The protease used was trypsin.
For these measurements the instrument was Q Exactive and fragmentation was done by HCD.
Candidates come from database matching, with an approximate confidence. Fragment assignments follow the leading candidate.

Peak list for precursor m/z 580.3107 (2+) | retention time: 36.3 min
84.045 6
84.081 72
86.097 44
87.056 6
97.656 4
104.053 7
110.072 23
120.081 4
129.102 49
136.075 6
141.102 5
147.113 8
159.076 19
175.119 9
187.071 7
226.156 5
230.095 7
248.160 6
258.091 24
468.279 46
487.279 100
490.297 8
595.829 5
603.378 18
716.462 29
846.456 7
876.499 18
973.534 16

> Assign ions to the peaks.
y1 +K (147.11); y2 +T (248.16); y3 +K(gg) (490.30); y4 +L (603.38); y5 +L (716.46); y6 +C(cam) (876.50); y7++ +P (487.28); b2 +DA (187.07); y1-H2O (129.10); a2 (159.08); int. PC(cam)-CO (230.10); int. PC(cam) (258.09); immonium K-NH3 (84.08); immonium L/I (86.10)

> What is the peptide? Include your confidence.
DAPC(cam)LLK(gg)TK (99%)

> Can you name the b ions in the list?
b2.

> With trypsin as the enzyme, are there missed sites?
There are none.

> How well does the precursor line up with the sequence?
Expected m/z 580.3106; deviation +0.1 ppm.

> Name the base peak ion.
The signal at m/z 487.279 is annotated y7++: the last 7 residues (PCLLKTK), charge 2+.